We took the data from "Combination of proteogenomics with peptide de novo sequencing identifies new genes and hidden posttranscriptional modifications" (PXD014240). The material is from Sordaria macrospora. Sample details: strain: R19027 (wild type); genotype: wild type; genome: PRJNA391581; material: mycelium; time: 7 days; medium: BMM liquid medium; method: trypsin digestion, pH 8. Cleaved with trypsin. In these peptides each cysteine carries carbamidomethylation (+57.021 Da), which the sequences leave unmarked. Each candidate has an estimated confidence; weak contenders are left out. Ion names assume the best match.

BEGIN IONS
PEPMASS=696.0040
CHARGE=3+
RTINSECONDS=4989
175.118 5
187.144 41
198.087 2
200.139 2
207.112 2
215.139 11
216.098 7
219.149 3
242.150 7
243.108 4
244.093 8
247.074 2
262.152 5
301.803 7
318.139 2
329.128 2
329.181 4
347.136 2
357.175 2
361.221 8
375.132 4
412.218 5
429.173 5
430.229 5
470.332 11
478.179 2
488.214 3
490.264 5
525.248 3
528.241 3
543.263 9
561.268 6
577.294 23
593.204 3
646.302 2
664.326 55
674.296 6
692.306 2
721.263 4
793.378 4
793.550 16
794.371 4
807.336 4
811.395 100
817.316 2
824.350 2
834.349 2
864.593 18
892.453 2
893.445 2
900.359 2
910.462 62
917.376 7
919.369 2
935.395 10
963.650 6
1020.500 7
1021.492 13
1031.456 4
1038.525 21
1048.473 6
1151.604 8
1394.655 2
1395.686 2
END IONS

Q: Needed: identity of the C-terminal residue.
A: Arginine (R)

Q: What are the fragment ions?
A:
* 175.118 = y1 +R
* 262.152 = y2 +S
* 361.221 = y3 +V
* 490.264 = y4 +E
* 577.294 = y5 +S
* 664.326 = y6 +S
* 811.395 = y7 +F
* 910.462 = y8 +V
* 1038.525 = y9 +Q
* 1151.604 = y10 +L
* 215.139 = b2 +TI
* 329.181 = b3 +N
* 430.229 = b4 +T
* 561.268 = b5 +M
* 692.306 = b6 +M
* 807.336 = b7 +D
* 935.395 = b8 +Q
* 1048.473 = b9 +L
* 793.378 = y7-18
* 794.371 = y7-17
* 892.453 = y8-18
* 893.445 = y8-17
* 1020.500 = y9-18
* 1021.492 = y9-17
* 412.218 = b4-18
* 543.263 = b5-18
* 674.296 = b6-18
* 917.376 = b8-18
* 1031.456 = b9-17
* 187.144 = a2
* 198.087 = int NT-18
* 216.098 = int NT
* 242.150 = int QL
* 244.093 = int DQ
* 247.074 = int MD
* 329.128 = int NTM-18
* 347.136 = int NTM
* 357.175 = int DQL
* 375.132 = int MDQ
* 478.179 = int NTMM
* 488.214 = int MDQL

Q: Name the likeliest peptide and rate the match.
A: TINTMMDQLQVFSSEVSR (almost certain, 99%)
Likely co-fragmented peptide: DANQVAPLLPLIK, charge 2, m/z 696.42; its peaks: b4 429.173, y4 470.332, b5 528.241, y7 793.550, y8 864.593